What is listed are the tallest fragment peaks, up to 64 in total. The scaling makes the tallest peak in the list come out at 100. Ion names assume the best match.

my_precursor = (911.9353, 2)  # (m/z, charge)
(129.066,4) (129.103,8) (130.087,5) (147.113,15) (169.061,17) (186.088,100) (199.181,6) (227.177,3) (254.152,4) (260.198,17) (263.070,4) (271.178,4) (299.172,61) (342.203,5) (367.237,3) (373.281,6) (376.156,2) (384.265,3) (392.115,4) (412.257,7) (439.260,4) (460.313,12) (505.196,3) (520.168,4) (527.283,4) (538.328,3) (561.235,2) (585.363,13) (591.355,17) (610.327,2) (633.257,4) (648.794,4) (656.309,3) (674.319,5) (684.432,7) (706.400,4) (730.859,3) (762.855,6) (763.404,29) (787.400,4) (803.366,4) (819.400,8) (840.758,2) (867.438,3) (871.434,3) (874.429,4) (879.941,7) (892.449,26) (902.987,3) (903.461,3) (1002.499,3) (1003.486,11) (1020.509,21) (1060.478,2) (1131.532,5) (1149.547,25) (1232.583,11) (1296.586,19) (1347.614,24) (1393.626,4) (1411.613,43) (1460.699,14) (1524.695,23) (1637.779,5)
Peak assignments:
147.113 → y1 +K
260.198 → y2 +I
373.281 → y3 +I
460.313 → y4 +S
591.355 → y5 +M
763.404 → y7 +GD
892.449 → y8 +E
1020.509 → y9 +Q
1149.547 → y10 +E
1296.586 → y11 +M[+15.9949]
648.794 → y11²⁺
1411.613 → y12 +D
1524.695 → y13 +L
762.855 → y13²⁺
1637.779 → y14 +I
819.400 → y14²⁺
186.088 → b2 +GQ
299.172 → b3 +I
412.257 → b4 +L
527.283 → b5 +D
674.319 → b6 +M[+15.9949]
803.366 → b7 +E
129.103 → y1-H2O
130.087 → y1-NH3
874.429 → y8-H2O
1002.499 → y9-H2O
1003.486 → y9-NH3
1131.532 → y10-H2O
1232.583 → y11-CH4SO
1347.614 → y12-CH4SO
1460.699 → y13-CH4SO
787.400 → y14-CH4SO²⁺
169.061 → b2-NH3
656.309 → b6-H2O
271.178 → a3
384.265 → a4
879.941 → p-CH4SO²⁺
199.181 → internal IL-CO
227.177 → internal IL
263.070 → internal DM[+15.9949]
342.203 → internal ILD
376.156 → internal LDM[+15.9949]
392.115 → internal DM[+15.9949]E
505.196 → internal LDM[+15.9949]E
520.168 → internal DM[+15.9949]EQ
ID: GQILDM[+15.9949]EQEGDMSIIK
P(correct): 99%
PTMs: oxidation on M6; Chemical formula: C75H127N19O29S2; Bond coverage: 13 of 15; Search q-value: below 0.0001; Precursor neutral mass: 1821.856 Da; Order taken from the database: G1-Q2, G10-D11

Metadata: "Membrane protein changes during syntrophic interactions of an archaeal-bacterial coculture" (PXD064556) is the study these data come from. Species in the dataset: Nitratidesulfovibrio vulgaris str. Hildenborough and Methanococcus maripaludis S2. Sample details: treatment: monoculture; material: whole cells; medium: CCMA medium, anaerobic, 37 °C; time: stationary phase. Cleaved with trypsin. MS2 spectra: HCD, acquired on Orbitrap Exploris 480.